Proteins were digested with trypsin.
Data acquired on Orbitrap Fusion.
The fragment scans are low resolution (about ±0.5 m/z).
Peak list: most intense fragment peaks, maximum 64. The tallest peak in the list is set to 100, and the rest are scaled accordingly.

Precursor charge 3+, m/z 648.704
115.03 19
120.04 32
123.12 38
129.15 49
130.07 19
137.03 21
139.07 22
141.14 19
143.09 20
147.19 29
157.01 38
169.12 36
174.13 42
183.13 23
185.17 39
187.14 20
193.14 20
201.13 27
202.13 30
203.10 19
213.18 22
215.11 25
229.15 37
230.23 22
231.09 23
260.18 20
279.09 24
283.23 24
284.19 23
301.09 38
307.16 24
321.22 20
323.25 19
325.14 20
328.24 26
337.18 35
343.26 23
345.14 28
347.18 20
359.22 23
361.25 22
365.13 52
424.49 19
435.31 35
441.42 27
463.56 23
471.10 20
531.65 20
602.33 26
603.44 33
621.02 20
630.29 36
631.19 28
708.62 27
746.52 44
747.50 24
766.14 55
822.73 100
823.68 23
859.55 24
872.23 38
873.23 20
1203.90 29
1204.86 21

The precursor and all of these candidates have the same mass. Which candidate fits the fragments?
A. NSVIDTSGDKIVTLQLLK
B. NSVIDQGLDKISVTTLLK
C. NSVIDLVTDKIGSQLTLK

Pick C, NSVIDLVTDKIGSQLTLK.

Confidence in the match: 0.99
Fragment ions:
  129.15 y1-H2O
  147.19 y1
  174.13 a2
  185.17 b2-NH3
  202.13 b2
  260.18 y2
  283.23 b3-H2O
  301.09 b3
  343.26 y3-H2O
  361.25 y3
  435.31 y12(3+)
  602.33 y11(2+) or y5
  708.62 y13(2+)
  746.52 y7
  747.50 y7 iso1
  766.14 y14(2+)
  822.73 y15(2+)
  859.55 y8
  872.23 y16(2+)
  1203.90 y11
  1204.86 y11 iso1